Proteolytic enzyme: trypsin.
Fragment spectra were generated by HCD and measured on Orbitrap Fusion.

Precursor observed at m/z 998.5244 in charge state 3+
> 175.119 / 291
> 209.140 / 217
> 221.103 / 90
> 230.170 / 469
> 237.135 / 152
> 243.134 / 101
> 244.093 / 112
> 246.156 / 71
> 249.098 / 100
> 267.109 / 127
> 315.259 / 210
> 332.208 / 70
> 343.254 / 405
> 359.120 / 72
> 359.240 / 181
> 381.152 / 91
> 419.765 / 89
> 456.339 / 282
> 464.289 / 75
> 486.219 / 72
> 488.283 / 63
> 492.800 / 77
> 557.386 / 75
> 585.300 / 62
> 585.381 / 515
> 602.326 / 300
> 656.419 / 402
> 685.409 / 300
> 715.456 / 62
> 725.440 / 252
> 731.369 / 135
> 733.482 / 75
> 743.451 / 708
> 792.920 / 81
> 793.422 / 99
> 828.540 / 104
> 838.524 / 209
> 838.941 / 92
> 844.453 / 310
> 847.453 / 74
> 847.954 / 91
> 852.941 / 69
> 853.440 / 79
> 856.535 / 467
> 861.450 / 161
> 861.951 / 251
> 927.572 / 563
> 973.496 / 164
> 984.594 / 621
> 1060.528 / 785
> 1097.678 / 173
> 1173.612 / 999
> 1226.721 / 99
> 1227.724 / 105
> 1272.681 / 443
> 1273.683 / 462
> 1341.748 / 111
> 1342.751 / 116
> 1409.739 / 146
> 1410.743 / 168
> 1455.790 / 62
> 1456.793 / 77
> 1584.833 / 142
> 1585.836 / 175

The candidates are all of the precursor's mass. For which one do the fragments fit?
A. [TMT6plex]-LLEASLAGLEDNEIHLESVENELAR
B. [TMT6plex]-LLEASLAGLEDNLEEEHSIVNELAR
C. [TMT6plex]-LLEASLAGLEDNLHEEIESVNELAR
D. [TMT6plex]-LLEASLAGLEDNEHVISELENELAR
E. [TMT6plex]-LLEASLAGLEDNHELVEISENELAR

The peptide is [TMT6plex]-LLEASLAGLEDNEHVISELENELAR (D).

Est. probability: 99%
Assignments: 175.119 -> y1, 209.140 -> HV-CO internal, 230.170 -> whole tag, 237.135 -> HV internal, 243.134 -> LE internal, 244.093 -> NE internal, 246.156 -> y2, 249.098 -> EH-H2O internal, 267.109 -> EH internal, 315.259 -> a1, 343.254 -> b1, 359.120 -> EDN internal, 359.240 -> y3, 381.152 -> NEH internal, 456.339 -> b2, 486.219 -> ELEN internal, 488.283 -> y4, 557.386 -> a3, 585.300 -> y5-NH3, 585.381 -> b3, 602.326 -> y5, 656.419 -> b4, 715.456 -> a5, 725.440 -> b5-H2O, 731.369 -> y6, 743.451 -> b5, 828.540 -> a6, 838.524 -> b6-H2O, 844.453 -> y7, 852.941 -> b14-NH3++, 853.440 -> b14-NH3++ isotope, 856.535 -> b6, 861.450 -> b14++, 861.951 -> b14++ isotope, 927.572 -> b7, 973.496 -> y8, 984.594 -> b8, 1060.528 -> y9, 1097.678 -> b9, 1173.612 -> y10, 1226.721 -> b10, 1227.724 -> b10 isotope, 1272.681 -> y11, 1273.683 -> y11 isotope, 1341.748 -> b11, 1342.751 -> b11 isotope, 1409.739 -> y12, 1410.743 -> y12 isotope, 1455.790 -> b12, 1456.793 -> b12 isotope, 1584.833 -> b13, 1585.836 -> b13 isotope